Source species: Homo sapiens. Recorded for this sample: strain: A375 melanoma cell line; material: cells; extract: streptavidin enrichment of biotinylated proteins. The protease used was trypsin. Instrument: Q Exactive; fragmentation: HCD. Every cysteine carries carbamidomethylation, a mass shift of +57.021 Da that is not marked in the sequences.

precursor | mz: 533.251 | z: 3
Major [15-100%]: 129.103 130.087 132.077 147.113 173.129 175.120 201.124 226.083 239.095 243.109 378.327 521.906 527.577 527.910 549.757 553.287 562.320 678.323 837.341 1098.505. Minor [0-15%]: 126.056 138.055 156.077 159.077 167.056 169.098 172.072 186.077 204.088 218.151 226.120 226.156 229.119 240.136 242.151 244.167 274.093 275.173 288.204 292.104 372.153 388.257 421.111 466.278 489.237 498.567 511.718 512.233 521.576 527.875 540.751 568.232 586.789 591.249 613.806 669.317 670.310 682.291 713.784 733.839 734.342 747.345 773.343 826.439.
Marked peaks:
m/z 147.113: y1 +K
m/z 218.151: y2 +A
m/z 275.173: y3 +G
m/z 388.257: y4 +L
m/z 562.320: y6 +SS
m/z 1098.505: y11
m/z 549.757: y11(2+)
m/z 613.806: y12(2+) +K
m/z 678.323: y13(2+) +E
m/z 243.109: b2 +NQ
m/z 372.153: b3 +E
m/z 129.103: y1-18
m/z 130.087: y1-17
m/z 201.124: y2-17
m/z 540.751: y11-18(2+)
m/z 669.317: y13-18(2+)
m/z 733.839: y14-17(2+)
m/z 226.083: b2-17
m/z 682.291: b13-17(2+)
m/z 527.577: precursor-17(3+)
m/z 242.151: int. LGA
m/z 527.910: precursor-17(3+) M+1
m/z 734.342: y14-17(2+) M+1
Sequence: NQEKPSNSESSLGAK and a sodium ion in place of a proton (+21.982 Da), position not fixed by the fragments, high
Source protein: Nuclear speckle splicing regulatory protein 1 (NSRP1, Q9H0G5); Protein positions: 485-499; Neutral mass: 1596.731 Da